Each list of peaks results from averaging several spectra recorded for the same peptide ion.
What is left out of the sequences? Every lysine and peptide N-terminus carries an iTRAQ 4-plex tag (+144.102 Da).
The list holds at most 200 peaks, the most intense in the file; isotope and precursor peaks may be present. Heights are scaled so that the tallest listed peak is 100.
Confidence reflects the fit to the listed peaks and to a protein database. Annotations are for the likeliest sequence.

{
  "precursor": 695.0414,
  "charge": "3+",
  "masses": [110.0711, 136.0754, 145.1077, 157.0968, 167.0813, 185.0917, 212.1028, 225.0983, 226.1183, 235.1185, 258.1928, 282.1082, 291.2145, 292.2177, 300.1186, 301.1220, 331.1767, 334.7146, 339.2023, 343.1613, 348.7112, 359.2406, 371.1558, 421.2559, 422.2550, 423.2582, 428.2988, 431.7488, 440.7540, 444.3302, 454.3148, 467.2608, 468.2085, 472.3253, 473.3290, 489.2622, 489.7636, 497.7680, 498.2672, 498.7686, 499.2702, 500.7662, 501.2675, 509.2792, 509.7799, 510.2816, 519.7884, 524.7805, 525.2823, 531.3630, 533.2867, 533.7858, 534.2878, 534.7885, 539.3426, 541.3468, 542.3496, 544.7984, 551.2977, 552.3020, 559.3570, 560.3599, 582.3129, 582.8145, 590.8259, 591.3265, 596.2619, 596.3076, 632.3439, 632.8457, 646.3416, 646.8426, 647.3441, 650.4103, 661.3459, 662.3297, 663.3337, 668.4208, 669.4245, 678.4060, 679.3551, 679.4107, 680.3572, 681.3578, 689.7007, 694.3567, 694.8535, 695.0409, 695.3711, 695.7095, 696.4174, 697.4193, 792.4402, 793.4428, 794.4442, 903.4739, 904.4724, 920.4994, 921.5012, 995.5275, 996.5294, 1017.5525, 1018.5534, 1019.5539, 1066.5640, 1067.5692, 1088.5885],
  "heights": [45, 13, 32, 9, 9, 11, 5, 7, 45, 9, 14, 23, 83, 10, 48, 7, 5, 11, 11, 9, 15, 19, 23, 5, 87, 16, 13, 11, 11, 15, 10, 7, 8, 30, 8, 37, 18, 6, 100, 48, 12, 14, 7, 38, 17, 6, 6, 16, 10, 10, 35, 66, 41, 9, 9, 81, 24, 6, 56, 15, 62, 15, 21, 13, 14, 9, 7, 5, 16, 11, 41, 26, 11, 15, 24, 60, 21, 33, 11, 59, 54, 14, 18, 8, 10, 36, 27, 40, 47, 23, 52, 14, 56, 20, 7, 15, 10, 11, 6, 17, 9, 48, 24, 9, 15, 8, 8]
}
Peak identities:
mz,ion
110.0711,H immonium
145.1077,cleaved tag
157.0968,internal-PS-CO
167.0813,internal-PS-H2O
185.0917,internal-PS
225.0983,internal-SH
226.1183,internal-PQ
235.1185,internal-HP
258.1928,b1
282.1082,internal-PSD-H2O
291.2145,y1
292.2177,y1 isotope
300.1186,internal-PSD
301.1220,internal-PSD isotope
331.1767,y4-H2O++
339.2023,internal-PQI
348.7112,b5++
359.2406,b2
371.1558,internal-PSDA
422.2550,y2
423.2582,y2 isotope
431.7488,b7-H2O++
440.7540,b7++
444.3302,a3
454.3148,b3-H2O
467.2608,internal-PQIQ
468.2085,internal-PSDAP
472.3253,b3
473.3290,b3 isotope
489.2622,b8-H2O++
489.7636,b8-H2O++ isotope
498.2672,b8++
498.7686,b8++ isotope
499.2702,b8++ 2nd isotope
500.7662,y7-NH3++
501.2675,y7-NH3++ isotope
509.2792,y7++
509.7799,y7++ isotope
510.2816,y7++ 2nd isotope
524.7805,b9-H2O++
525.2823,b9-H2O++ isotope
531.3630,a4
533.2867,y3-H2O
533.7858,b9++
534.2878,b9++ isotope
534.7885,b9++ 2nd isotope
541.3468,b4-H2O
542.3496,b4-H2O isotope
544.7984,y8++
551.2977,y3
552.3020,y3 isotope
559.3570,b4
560.3599,b4 isotope
582.3129,b10++
582.8145,b10++ isotope
596.2619,internal-PSDAPQ
596.3076,internal-PQIQE
646.3416,b11++
646.8426,b11++ isotope
647.3441,b11++ 2nd isotope
661.3459,y4-H2O
662.3297,y4-NH3
663.3337,y4-NH3 isotope
678.4060,b5-H2O
679.3551,y4
679.4107,b5-H2O isotope
680.3572,y4 isotope
681.3578,y4 2nd isotope
695.0409,p+++
695.3711,p+++ isotope
695.7095,p+++ 2nd isotope
792.4402,y5
793.4428,y5 isotope
794.4442,y5 2nd isotope
903.4739,y6-NH3
904.4724,y6-NH3 isotope
920.4994,y6
921.5012,y6 isotope
995.5275,b8
996.5294,b8 isotope
1017.5525,y7
1018.5534,y7 isotope
1019.5539,y7 2nd isotope
1066.5640,b9
1067.5692,b9 isotope
1088.5885,y8
ID: LTLSHPSDAPQIQEMK - 0.99
PTMs: only the fixed ones
Theoretical neutral mass: 2082.1023 Da
Intensity explained: 87%
Residues whose order the peaks leave open: P6-S7

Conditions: Species sampled: Plasmodium falciparum. Fragmentation method: HCD.